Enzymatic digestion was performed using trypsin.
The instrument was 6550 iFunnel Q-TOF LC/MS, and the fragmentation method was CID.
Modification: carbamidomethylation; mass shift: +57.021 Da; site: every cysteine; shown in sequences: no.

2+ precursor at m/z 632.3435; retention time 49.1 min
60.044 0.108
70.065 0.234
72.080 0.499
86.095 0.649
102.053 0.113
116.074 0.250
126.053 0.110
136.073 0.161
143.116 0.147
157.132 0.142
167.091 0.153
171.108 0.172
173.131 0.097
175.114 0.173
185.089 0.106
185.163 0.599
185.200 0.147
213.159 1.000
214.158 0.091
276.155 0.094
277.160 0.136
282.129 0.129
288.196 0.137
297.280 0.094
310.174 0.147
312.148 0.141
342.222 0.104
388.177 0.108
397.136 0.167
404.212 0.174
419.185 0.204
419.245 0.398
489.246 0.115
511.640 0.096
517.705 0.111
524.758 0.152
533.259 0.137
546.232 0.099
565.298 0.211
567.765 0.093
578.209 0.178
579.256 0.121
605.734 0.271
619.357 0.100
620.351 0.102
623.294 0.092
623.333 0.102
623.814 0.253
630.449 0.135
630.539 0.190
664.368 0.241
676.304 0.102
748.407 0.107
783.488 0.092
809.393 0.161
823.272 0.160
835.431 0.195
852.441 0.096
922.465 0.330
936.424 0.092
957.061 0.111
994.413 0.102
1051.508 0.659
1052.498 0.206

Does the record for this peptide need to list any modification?
None to report.

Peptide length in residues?
Number of residues: 11.

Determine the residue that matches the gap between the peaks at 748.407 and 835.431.
Peak-to-peak difference 87.024; matches serine (S), residue mass 87.032.

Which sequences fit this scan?
LVESSESLMLR (confidence 90%)

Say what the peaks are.
ion	m/z
y3	419.245
y5	619.357
y6	748.407
y7	835.431
y8	922.465
y9	1051.508
b2	213.159
a2	185.163
p-H2O++	623.333
p-NH3++	623.814
imm. S	60.044
imm. V	72.080
imm. L/I	86.095